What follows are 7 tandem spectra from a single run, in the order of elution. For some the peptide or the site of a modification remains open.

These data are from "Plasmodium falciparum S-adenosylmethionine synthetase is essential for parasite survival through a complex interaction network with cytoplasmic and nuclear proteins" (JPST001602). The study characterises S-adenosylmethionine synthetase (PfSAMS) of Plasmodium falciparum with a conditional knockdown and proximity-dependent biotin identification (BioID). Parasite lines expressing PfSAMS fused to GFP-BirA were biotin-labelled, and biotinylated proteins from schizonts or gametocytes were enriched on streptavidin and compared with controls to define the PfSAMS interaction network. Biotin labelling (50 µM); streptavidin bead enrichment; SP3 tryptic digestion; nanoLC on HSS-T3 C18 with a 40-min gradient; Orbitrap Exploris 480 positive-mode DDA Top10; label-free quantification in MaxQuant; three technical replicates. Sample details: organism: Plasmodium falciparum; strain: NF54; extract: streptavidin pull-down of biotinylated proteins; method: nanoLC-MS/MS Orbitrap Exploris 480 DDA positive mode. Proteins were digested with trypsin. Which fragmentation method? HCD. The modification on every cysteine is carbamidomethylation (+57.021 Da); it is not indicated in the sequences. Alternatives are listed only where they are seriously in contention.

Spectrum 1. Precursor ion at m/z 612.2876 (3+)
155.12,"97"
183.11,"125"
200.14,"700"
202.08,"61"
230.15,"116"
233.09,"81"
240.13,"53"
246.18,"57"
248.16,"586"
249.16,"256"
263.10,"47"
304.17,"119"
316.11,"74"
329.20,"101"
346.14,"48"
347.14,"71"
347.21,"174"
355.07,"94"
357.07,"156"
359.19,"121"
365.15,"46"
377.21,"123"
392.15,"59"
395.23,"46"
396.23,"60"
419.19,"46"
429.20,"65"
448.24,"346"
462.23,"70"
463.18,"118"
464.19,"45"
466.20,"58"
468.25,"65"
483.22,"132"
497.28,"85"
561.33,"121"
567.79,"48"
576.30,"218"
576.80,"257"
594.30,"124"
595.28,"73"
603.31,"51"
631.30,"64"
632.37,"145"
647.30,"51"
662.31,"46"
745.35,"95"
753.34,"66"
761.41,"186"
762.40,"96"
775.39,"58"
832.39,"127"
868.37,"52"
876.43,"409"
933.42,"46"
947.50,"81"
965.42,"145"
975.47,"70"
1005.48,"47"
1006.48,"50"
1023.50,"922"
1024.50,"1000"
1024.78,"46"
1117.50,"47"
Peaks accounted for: 483.22 -> b4-H2O; 832.39 -> y7; 359.19 -> a3; 230.15 -> a2; 745.35 -> y6; 468.25 -> y4; 631.30 -> y5; 240.13 -> b2-H2O; 1117.50 -> y10-NH3; 933.42 -> y8
Proposed sequence: EKENSLSNTSNYSSFK
Posterior probability: 90%
Precursor error: +1.6 ppm; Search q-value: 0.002
Probably co-isolated: AKFDEAIAETK, charge 2, m/z 611.82; its peaks: 200.14 -> b2; 248.16 -> y2; 347.21 -> b3; 448.24 -> y4; 462.23 -> b4; 561.33 -> y5; 662.31 -> b6; 876.43 -> y8; 975.47 -> b9; 1023.50 -> y9

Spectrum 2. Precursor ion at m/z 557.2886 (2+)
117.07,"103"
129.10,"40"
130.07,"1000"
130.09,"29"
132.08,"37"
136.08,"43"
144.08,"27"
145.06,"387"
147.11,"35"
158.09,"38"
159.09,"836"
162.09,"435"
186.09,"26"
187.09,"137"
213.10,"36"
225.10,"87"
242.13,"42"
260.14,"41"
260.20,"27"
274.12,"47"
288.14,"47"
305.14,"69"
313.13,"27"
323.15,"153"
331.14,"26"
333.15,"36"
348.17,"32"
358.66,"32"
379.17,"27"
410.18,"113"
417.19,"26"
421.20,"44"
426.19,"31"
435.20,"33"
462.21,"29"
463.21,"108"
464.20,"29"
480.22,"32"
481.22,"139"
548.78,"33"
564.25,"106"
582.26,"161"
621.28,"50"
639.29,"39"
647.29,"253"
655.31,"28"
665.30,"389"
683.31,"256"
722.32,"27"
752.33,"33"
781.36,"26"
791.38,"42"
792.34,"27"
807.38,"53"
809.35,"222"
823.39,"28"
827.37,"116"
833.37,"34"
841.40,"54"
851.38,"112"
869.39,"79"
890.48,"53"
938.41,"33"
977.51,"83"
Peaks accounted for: 136.08 -> Y immonium; 129.10 -> y1-H2O; 147.11 -> y1; 548.78 -> parent-NH3 2+; 462.21 -> b4-NH3; 130.09 -> y1-NH3; 722.32 -> b6-NH3; 260.20 -> y2
Proposed sequence: NNHLYPDIK
Posterior probability: 40%
Lower-ranked matches: something else, probability 60%

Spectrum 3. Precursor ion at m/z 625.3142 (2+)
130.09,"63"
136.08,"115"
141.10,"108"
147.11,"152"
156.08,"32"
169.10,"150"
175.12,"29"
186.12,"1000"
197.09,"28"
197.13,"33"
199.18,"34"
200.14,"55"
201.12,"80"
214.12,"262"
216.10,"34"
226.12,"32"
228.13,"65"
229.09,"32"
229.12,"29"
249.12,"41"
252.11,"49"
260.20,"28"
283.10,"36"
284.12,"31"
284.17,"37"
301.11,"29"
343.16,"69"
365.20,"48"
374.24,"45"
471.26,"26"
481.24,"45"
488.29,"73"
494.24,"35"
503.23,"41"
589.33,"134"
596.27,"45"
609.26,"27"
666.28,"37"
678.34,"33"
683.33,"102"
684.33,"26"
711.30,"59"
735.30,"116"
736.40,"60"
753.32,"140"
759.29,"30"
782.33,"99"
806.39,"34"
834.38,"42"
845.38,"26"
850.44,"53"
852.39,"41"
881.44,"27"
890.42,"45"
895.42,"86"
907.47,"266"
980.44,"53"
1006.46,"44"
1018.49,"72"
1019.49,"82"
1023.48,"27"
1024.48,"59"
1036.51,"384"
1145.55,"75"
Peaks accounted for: 186.12 -> a2; 1036.51 -> y9; 907.47 -> y8; 214.12 -> b2; 147.11 -> y1; 589.33 -> y5; 1019.49 -> y9-NH3; 201.12 -> internal-VE-CO; 488.29 -> y4; 1018.49 -> y9-H2O; 343.16 -> b3; 228.13 -> internal-NI; 130.09 -> y1-NH3; 736.40 -> y6; 200.14 -> internal-NI-CO; 850.44 -> y7; 374.24 -> y3; 249.12 -> internal-FT; 283.10 -> internal-EGN-H2O; 216.10 -> internal-TN; 229.09 -> internal-NN; 301.11 -> internal-EGN; 229.12 -> internal-VE; 260.20 -> y2; 197.09 -> b2-NH3; 471.26 -> y4-NH3
Proposed sequence: NVEGNFTNNIK
Posterior probability: 99%
Precursor error: +3.2 ppm; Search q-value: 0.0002

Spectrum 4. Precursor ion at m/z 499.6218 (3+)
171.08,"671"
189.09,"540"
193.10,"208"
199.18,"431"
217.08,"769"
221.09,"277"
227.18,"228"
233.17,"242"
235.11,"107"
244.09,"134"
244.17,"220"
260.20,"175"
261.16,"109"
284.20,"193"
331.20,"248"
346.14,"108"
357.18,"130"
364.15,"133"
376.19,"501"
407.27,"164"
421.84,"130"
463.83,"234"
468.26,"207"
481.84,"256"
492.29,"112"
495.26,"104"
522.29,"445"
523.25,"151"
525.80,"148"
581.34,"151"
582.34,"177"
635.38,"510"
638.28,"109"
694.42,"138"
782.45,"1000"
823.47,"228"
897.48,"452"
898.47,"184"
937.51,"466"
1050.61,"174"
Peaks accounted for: 937.51 -> y8; 221.09 -> b2; 331.20 -> y3; 823.47 -> y7; 244.17 -> y2; 193.10 -> a2; 468.26 -> y4; 284.20 -> internal-GLL; 582.34 -> y10 2+; 581.34 -> y5; 525.80 -> y9 2+; 694.42 -> y6; 357.18 -> internal-INE
Proposed sequence: YGLLINELIHSPK
Posterior probability: 99%
Precursor error: +2.5 ppm; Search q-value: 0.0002
Probably co-isolated: TDFIDFIK, charge 2, m/z 499.77; its peaks: 217.08 -> b2; 260.20 -> y2; 364.15 -> b3; 407.27 -> y3; 522.29 -> y4; 635.38 -> y5; 782.45 -> y6; 897.48 -> y7

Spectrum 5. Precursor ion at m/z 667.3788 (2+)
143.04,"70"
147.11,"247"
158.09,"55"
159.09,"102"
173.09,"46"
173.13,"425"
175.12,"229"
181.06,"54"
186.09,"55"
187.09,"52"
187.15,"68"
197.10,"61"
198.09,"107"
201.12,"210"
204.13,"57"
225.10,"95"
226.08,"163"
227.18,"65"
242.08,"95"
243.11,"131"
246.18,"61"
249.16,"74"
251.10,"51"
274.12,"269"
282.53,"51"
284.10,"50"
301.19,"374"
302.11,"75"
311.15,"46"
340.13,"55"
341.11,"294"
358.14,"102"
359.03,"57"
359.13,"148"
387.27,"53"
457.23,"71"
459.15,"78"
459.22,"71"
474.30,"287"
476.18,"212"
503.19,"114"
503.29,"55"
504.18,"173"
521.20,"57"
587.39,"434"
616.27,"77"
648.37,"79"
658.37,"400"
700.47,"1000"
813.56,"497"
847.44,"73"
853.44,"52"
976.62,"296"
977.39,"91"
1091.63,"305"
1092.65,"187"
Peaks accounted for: 700.47 -> y6; 813.56 -> y7; 587.39 -> y5; 173.13 -> internal-LS-CO; 658.37 -> parent-H2O 2+; 1091.63 -> y9; 976.62 -> y8; 341.11 -> b3-NH3; 474.30 -> y4; 175.12 -> y1; 201.12 -> internal-LS; 504.18 -> b4-NH3; 226.08 -> b2-NH3; 243.11 -> b2; 503.19 -> b4-H2O; 358.14 -> b3; 225.10 -> b2-H2O; 616.27 -> b5-H2O; 227.18 -> internal-II; 521.20 -> b4; 340.13 -> b3-H2O; 158.09 -> y1-NH3; 387.27 -> y3
Proposed sequence: QNDYIILSLVR
Posterior probability: 90%
Lower-ranked matches: QNDYILLSLVR, probability 5%
Precursor error: +2.2 ppm; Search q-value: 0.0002

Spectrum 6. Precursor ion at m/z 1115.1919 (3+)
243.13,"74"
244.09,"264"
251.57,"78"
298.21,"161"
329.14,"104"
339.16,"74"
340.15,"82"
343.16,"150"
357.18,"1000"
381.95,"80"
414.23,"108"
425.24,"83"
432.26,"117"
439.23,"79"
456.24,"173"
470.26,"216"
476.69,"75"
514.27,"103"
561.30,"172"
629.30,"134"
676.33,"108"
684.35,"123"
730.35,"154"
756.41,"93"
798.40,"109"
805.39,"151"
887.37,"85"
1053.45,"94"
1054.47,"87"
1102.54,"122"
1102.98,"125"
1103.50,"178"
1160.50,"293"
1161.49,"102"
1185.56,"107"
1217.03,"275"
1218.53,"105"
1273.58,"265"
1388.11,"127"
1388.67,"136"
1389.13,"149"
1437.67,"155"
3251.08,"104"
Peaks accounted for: 357.18 -> b3; 1160.50 -> y19 2+; 1217.03 -> y20 2+; 1273.58 -> y10; 244.09 -> internal-NE; 470.26 -> b4; 456.24 -> internal-NEIV; 561.30 -> y4; 1437.67 -> y24 2+; 343.16 -> internal-DNI; 1388.11 -> y23 2+; 1102.98 -> y18 2+; 684.35 -> b6; 432.26 -> y3; 798.40 -> b7; 676.33 -> y5; 329.14 -> internal-VDN; 1053.45 -> y17 2+; 340.15 -> b3-NH3; 339.16 -> b3-H2O; 243.13 -> internal-EI
Proposed sequence: INEIVDNIIDVNSDECNLSHEMIDEWVK
Posterior probability: 90%
Precursor error: +4.6 ppm; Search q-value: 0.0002

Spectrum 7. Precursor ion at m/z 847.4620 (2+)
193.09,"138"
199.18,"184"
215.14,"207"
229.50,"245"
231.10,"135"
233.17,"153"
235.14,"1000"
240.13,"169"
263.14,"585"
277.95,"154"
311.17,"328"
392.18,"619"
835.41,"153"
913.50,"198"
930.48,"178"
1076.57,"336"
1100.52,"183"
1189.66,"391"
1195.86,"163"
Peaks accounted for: 235.14 -> a2; 392.18 -> b3; 263.14 -> b2; 1189.66 -> y9; 1076.57 -> y8; 913.50 -> y7
Proposed sequence: YVEILYYYIDVIK
Posterior probability: 90%
Precursor error: +4.7 ppm; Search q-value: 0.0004